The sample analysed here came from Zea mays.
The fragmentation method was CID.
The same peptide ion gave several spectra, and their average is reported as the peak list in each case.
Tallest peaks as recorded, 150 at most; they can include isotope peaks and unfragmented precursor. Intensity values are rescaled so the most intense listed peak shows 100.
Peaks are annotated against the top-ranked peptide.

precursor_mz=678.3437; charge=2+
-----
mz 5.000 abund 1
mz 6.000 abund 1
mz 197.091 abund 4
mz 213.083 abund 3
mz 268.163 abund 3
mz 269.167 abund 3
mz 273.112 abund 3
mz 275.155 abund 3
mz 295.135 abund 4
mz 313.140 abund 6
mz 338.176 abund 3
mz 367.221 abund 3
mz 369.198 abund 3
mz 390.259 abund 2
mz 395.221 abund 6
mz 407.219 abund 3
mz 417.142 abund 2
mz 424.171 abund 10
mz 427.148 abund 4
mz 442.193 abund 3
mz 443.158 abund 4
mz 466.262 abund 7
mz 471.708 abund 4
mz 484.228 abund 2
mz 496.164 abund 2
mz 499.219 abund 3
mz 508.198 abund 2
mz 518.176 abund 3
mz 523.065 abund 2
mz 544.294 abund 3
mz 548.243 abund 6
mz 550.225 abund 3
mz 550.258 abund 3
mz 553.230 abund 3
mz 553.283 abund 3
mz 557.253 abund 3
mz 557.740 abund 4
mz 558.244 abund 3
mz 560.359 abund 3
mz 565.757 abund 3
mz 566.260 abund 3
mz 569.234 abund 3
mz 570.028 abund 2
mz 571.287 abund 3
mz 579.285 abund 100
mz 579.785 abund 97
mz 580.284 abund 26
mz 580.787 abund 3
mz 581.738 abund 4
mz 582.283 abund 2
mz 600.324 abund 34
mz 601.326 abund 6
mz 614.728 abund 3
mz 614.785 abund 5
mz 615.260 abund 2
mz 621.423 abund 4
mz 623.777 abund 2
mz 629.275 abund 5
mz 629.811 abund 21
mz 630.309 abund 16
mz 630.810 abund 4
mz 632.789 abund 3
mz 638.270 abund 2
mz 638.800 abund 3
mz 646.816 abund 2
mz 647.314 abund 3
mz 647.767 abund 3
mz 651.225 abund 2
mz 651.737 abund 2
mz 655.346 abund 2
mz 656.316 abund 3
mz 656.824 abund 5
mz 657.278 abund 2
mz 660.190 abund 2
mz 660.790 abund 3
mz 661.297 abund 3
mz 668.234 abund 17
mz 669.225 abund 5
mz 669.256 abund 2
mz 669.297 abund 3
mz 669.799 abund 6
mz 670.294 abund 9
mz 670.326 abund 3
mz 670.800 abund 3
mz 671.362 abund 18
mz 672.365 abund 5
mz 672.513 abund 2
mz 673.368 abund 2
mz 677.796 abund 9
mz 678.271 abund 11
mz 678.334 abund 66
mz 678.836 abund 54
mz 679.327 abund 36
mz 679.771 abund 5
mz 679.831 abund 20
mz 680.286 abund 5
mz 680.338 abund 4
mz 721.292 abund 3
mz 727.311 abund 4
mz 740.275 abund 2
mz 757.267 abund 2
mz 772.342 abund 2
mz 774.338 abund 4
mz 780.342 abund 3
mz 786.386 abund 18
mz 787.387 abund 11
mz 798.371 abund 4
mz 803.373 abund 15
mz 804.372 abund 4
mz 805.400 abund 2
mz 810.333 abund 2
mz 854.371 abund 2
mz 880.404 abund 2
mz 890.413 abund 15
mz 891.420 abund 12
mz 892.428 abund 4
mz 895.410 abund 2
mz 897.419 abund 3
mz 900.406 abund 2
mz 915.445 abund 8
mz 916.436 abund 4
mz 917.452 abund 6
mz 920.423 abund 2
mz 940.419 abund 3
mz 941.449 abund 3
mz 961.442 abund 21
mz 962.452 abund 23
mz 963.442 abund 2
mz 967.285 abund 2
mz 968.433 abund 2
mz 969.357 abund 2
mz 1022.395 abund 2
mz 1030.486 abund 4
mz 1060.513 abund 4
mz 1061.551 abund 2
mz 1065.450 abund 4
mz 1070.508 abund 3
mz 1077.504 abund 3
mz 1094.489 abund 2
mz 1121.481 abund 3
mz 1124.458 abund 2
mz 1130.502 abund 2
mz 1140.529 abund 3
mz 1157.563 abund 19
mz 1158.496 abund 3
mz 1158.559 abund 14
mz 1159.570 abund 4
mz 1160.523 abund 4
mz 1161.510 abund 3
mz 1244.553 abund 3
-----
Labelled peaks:
- a3, 268.163
- b4, 395.221
- b5, 466.262
- b6, 553.283
- y13^2, 579.285
- y13^2 M+1, 579.785
- y13^2 M+2, 580.284
- y13^2 M+3, 580.787
- y14^2, 629.811
- y14^2 M+1, 630.309
- y14^2 M+2, 630.810
- prec^2, 678.334
- prec^2 M+1, 678.836
- prec^2 M+2, 679.327
- prec^2 M+3, 679.831
- y9, 803.373
- y9 M+1, 804.372
- b9, 854.371
- y10, 890.413
- y10 M+1, 891.420
- y10 M+2, 892.428
- y11, 961.442
- y11 M+1, 962.452
- y11 M+2, 963.442
- y12, 1060.513
- y13-17, 1140.529
- y13, 1157.563
- y13 M+1, 1158.559
- y13 M+2, 1159.570
Likeliest peptide: PTPVASGDEAAAAAK (strong)
Formula: C57H94N16O22 | Calculated monoisotopic mass: 1354.6729 Da